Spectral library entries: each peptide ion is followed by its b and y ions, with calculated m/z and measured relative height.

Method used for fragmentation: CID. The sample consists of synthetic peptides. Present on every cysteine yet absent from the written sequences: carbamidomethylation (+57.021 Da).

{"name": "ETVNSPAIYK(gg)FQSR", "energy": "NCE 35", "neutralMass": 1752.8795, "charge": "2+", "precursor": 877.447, "mz": [262.151, 330.166, 390.210, 444.209, 528.285, 531.241, 537.278, 563.804, 609.312, 612.330, 628.294, 655.846, 699.331, 712.868, 746.875, 762.402, 779.416, 790.391, 812.415, 812.926, 942.479, 975.478, 1055.563, 1126.600, 1217.616, 1223.653, 1310.685, 1364.684, 1424.728, 1492.743, 1579.775], "intensity": [4, 2, 11, 3, 2, 6, 36, 1, 1, 25, 2, 15, 4, 26, 5, 20, 30, 2, 11, 18, 78, 4, 17, 8, 7, 100, 22, 3, 9, 5, 3], "label": ["y2", "b3", "y3", "b4", "y7^2+", "b5", "y4", "y8^2+", "b10^2+", "y9^2+", "b6", "y10^2+", "b7", "y11^2+", "b12^2+", "y12^2+", "y5", "b13^2+", "b8", "y13^2+", "y6", "b9", "y7", "y8", "b10", "y9", "y10", "b11", "y11", "b12", "b13"]}

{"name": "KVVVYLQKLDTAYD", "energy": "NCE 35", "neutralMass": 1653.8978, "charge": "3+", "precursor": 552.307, "mz": [297.108, 415.760, 426.307, 469.193, 477.232, 479.808, 533.774, 536.350, 589.371, 593.863, 644.387, 679.906, 697.304, 702.455, 761.437, 763.909, 825.399, 830.513], "intensity": [12, 1, 4, 2, 1, 2, 2, 3, 2, 7, 3, 74, 1, 2, 100, 2, 1, 1], "label": ["y2", "b7^2+", "b4", "y4", "y8^2+", "b8^2+", "y9^2+", "b9^2+", "b5", "b10^2+", "b11^2+", "b12^2+", "y6", "b6", "b13^2+", "y13^2+", "y7", "b7"]}

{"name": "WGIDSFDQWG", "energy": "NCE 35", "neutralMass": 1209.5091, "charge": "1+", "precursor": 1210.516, "mz": [357.192, 472.219, 559.251, 652.273, 706.320, 739.305, 821.346, 854.332, 949.405, 967.416, 1024.437, 1135.484], "intensity": [1, 9, 4, 1, 10, 7, 53, 4, 50, 6, 7, 100], "label": ["b3", "b4", "b5", "y5", "b6", "y6", "b7", "y7", "b8", "y8", "y9", "b9"]}

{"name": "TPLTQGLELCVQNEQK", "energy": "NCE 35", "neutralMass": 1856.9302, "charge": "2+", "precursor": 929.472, "mz": [275.171, 312.192, 404.214, 413.239, 518.257, 541.298, 598.320, 630.816, 646.315, 659.327, 711.404, 723.356, 745.384, 773.880, 830.422, 840.446, 878.949, 905.415, 953.530, 1018.499, 1113.561, 1147.541, 1212.629, 1260.625, 1317.647, 1340.688, 1445.705, 1454.731, 1546.753, 1583.773, 1659.837, 1711.832], "intensity": [3, 8, 5, 10, 31, 17, 5, 5, 36, 2, 18, 5, 37, 13, 6, 37, 26, 100, 27, 92, 15, 91, 27, 25, 99, 24, 24, 7, 23, 10, 5, 6], "label": ["y2", "b3", "y3", "b4", "y4", "b5", "b6", "y10^2+", "y5", "y11^2+", "b7", "y12^2+", "y6", "y13^2+", "y14^2+", "b8", "y15^2+", "y7", "b9", "y8", "b10", "y9", "b11", "y10", "y11", "b12", "y12", "b13", "y13", "b14", "y14", "b15"]}

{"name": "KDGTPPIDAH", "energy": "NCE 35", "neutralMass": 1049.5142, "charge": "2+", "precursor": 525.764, "mz": [156.077, 227.114, 244.129, 342.141, 402.198, 404.203, 412.711, 448.230, 455.225, 461.717, 499.251, 552.278, 649.330, 709.388, 750.378, 807.400, 824.415, 895.452, 922.427], "intensity": [11, 46, 12, 11, 31, 2, 6, 23, 2, 20, 19, 8, 100, 13, 3, 23, 79, 40, 41], "label": ["y1", "y2", "b2", "y3", "b4", "y8^2+", "b8^2+", "b9^2+", "y4", "y9^2+", "b5", "y5", "y6", "b7", "y7", "y8", "b8", "b9", "y9"]}

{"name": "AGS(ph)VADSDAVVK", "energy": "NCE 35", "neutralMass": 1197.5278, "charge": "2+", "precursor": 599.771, "mz": [246.181, 296.064, 345.250, 402.709, 416.287, 452.243, 466.170, 531.314, 535.742, 564.253, 581.197, 618.346, 733.373, 783.256, 804.410, 903.478, 953.361, 1052.430], "intensity": [13, 5, 5, 1, 7, 2, 3, 8, 3, 2, 12, 24, 55, 2, 100, 9, 3, 5], "label": ["y2", "b3", "y3", "y8^2+", "y4", "y9^2+", "b5", "y5", "y10^2+", "y11^2+", "b6", "y6", "y7", "b8", "y8", "y9", "b10", "b11"]}

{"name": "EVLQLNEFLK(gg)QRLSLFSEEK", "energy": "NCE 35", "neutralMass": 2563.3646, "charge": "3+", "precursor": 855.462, "mz": [276.155, 342.202, 470.261, 492.230, 554.803, 583.345, 618.833, 639.298, 697.388, 728.893, 739.902, 752.383, 796.444, 826.430, 839.415, 863.486, 869.978, 907.002, 934.499, 952.499, 963.544, 973.499, 991.521, 1037.078, 1048.063, 1080.594, 1086.583, 1108.600, 1112.092, 1145.115, 1168.634, 1209.637, 1218.168], "intensity": [2, 2, 3, 3, 8, 3, 17, 4, 1, 2, 17, 4, 16, 4, 7, 1, 20, 2, 24, 5, 1, 3, 47, 1, 100, 2, 3, 3, 21, 3, 37, 3, 2], "label": ["y2", "b3", "b4", "y4", "y9^2+", "b5", "y10^2+", "y5", "b6", "b11^2+", "y11^2+", "y6", "y12^2+", "b7", "y7", "b13^2+", "y13^2+", "b14^2+", "y14^2+", "y8", "b15^2+", "b8", "y15^2+", "b16^2+", "y16^2+", "b17^2+", "b9", "y9", "y17^2+", "b18^2+", "y18^2+", "b19^2+", "y19^2+"]}

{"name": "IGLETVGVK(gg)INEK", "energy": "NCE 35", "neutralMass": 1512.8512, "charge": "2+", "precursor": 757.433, "mz": [276.155, 284.197, 390.198, 413.239, 451.259, 500.793, 503.282, 514.287, 551.317, 613.356, 615.838, 619.859, 670.377, 672.380, 684.380, 700.891, 745.420, 769.445, 844.489, 901.510, 1000.579, 1011.583, 1101.626, 1124.667, 1230.669, 1238.710, 1367.753], "intensity": [2, 2, 12, 8, 2, 6, 15, 3, 3, 10, 6, 1, 3, 9, 1, 11, 30, 3, 14, 100, 25, 9, 25, 10, 4, 2, 4], "label": ["y2", "b3", "y3", "b4", "y7^2+", "y8^2+", "y4", "b5", "y9^2+", "b6", "y10^2+", "b11^2+", "b7", "y11^2+", "b12^2+", "y12^2+", "y5", "b8", "y6", "y7", "y8", "b9", "y9", "b10", "y10", "b11", "b12"]}

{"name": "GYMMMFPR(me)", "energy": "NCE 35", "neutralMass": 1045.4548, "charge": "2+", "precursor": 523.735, "mz": [189.135, 221.092, 286.187, 348.172, 352.133, 413.692, 433.256, 483.173, 495.224, 564.296, 614.214, 695.337, 761.282, 826.377, 858.335], "intensity": [5, 13, 44, 2, 37, 68, 100, 35, 10, 71, 76, 77, 43, 37, 5], "label": ["y1", "b2", "y2", "y5^2+", "b3", "y6^2+", "y3", "b4", "y7^2+", "y4", "b5", "y5", "b6", "y6", "b7"]}

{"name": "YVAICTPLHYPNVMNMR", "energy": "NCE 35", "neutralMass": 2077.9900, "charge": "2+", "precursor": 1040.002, "mz": [334.176, 420.202, 447.260, 551.243, 581.268, 607.291, 609.802, 637.810, 650.311, 686.337, 708.339, 736.860, 764.354, 764.884, 816.876, 861.407, 873.418, 908.936, 918.475, 958.471, 1024.470, 1055.534, 1161.529, 1218.598, 1274.613, 1371.666, 1429.693, 1472.714, 1528.762, 1632.744, 1659.802, 1745.828, 1773.845, 1816.865, 1904.886], "intensity": [5, 2, 2, 7, 3, 1, 2, 1, 2, 7, 2, 7, 2, 2, 17, 100, 22, 41, 3, 4, 58, 21, 35, 51, 5, 78, 2, 19, 5, 19, 4, 2, 1, 1, 3], "label": ["b3", "y3", "b4", "y4", "y9^2+", "b5", "b10^2+", "y10^2+", "y5", "y11^2+", "b6", "y12^2+", "y6", "b13^2+", "y13^2+", "y7", "y14^2+", "y15^2+", "b8", "y16^2+", "y8", "b9", "y9", "b10", "y10", "y11", "b12", "y12", "b13", "y13", "b14", "y14", "b15", "y15", "b16"]}

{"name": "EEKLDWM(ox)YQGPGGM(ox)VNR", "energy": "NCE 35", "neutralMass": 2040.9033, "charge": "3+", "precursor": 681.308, "mz": [259.092, 289.162, 373.684, 387.187, 388.230, 402.195, 466.224, 474.710, 500.271, 535.266, 547.756, 556.242, 592.287, 615.298, 620.271, 621.274, 649.309, 697.308, 714.313, 725.819, 746.361, 771.827, 801.378, 803.383, 828.369, 877.382, 892.416, 931.441, 934.403, 948.413, 956.938, 1094.505, 1111.476, 1239.535, 1241.540, 1296.557], "intensity": [2, 7, 64, 2, 7, 57, 31, 3, 6, 4, 33, 15, 15, 9, 32, 30, 44, 1, 15, 4, 59, 8, 7, 100, 8, 6, 7, 31, 8, 9, 2, 10, 7, 9, 1, 9], "label": ["b2", "y2", "y7^2+", "b3", "y3", "y8^2+", "y9^2+", "b7^2+", "b4", "y4", "y10^2+", "b8^2+", "y5", "b5", "b9^2+", "y11^2+", "y6", "b11^2+", "y12^2+", "b12^2+", "y7", "y13^2+", "b6", "y8", "y14^2+", "b15^2+", "y15^2+", "y9", "b16^2+", "b7", "y16^2+", "y10", "b8", "b9", "y11", "b10"]}